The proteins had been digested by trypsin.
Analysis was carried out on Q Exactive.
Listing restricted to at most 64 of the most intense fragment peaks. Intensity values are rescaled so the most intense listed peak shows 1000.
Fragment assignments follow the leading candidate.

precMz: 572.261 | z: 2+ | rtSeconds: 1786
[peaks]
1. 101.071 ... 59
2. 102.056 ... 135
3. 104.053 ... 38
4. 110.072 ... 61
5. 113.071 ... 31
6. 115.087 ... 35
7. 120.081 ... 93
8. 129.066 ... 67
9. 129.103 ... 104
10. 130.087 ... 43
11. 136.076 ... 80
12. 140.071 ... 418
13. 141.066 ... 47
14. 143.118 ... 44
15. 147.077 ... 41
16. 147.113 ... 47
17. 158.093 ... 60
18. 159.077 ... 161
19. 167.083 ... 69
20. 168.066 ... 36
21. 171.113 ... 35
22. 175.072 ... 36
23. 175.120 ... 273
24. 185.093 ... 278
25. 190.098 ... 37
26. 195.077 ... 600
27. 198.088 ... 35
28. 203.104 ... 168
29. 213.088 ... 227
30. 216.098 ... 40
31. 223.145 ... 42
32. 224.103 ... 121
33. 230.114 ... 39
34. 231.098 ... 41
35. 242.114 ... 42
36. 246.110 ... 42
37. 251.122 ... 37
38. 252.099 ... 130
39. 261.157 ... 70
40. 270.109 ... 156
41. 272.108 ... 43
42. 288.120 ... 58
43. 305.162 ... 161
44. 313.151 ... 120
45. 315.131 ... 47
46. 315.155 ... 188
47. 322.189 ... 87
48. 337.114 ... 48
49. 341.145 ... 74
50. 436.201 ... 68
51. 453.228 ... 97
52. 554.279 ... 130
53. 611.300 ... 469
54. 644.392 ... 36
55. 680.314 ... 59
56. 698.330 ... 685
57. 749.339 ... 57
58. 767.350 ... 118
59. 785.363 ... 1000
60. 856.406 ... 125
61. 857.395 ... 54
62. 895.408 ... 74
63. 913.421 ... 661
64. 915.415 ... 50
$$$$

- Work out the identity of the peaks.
  y1 +R (175.120) | y2 +F (322.189) | y3 +M (453.228) | y4 +T (554.279) | y5 +G (611.300) | y6 +S (698.330) | y7 +S (785.363) | y8 +A (856.406) | y9 +G (913.421) | b2 +ET (231.098) | b3 +G (288.120) | y1-NH3 (158.093) | y2-NH3 (305.162) | y3-NH3 (436.201) | y6-H2O (680.314) | y7-H2O (767.350) | y9-H2O (895.408) | b2-H2O (213.088) | b3-H2O (270.109) | b4-H2O (341.145) | a1 (102.056) | a2 (203.104) | internal-GA-CO (101.071) | internal-GA (129.066) | internal-TG-H2O (141.066) | internal-SS-CO (147.077) | internal-TG (159.077) | internal-SS (175.072) | internal-GAS-H2O (198.088) | internal-GAS (216.098) | internal-TGA (230.114) | internal-ASS (246.110) | immonium M (104.053) | immonium F (120.081)

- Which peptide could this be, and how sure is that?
  ETGASSGTMFR
P(correct): 0.99
Lower-ranked matches: none

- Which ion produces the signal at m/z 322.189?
  m/z 322.189 is identified as y2, representing the last 2 residues (FR), charge 1+.